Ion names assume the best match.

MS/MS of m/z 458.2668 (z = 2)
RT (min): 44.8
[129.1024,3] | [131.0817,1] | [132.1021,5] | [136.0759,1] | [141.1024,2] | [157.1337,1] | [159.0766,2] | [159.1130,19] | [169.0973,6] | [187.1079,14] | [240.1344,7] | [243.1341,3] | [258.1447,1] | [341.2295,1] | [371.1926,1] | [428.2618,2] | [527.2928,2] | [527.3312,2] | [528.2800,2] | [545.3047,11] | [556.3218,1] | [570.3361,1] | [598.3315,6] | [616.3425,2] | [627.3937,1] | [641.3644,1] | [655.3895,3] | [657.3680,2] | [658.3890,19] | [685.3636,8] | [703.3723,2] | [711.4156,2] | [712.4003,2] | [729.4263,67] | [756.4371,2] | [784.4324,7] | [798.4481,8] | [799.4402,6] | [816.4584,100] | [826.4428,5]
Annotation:
131.0817  internal-SA-CO
132.1021  y1
159.0766  internal-SA
159.1130  a2
169.0973  b2-H2O
187.1079  b2
240.1344  b3-H2O
243.1341  y2-H2O
258.1447  b3
341.2295  internal-ALR
371.1926  y3-H2O
428.2618  internal-SALR
527.2928  y4-H2O
527.3312  b5
528.2800  y4-NH3
545.3047  y4
627.3937  a6
641.3644  y5-NH3
655.3895  b6
658.3890  y5
711.4156  y6-H2O
712.4003  y6-NH3
729.4263  y6
756.4371  a7
784.4324  b7
798.4481  y7-H2O
816.4584  y7
Peptide candidates:
1. VSALRQEL, probability 99%
Chemical formula: C39H70N12O13; Calculated mass: 914.5185 Da; Precursor mass error: +0.6 ppm; Intensity explained: 88%; Bond coverage: 7 of 7; Protein match: 3'-5' exoribonuclease HELZ2 (HELZ2, Q9BYK8); Residues: 1086-1093; Species: Homo sapiens; Neutral mass: 914.519 Da

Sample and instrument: Origin (species): Homo sapiens. Experimental condition: extract: HLA-I bound peptides (immunoprecipitation). Prep note: protease digestion skipped. MS instrument: Orbitrap Fusion Lumos | fragmentation: HCD.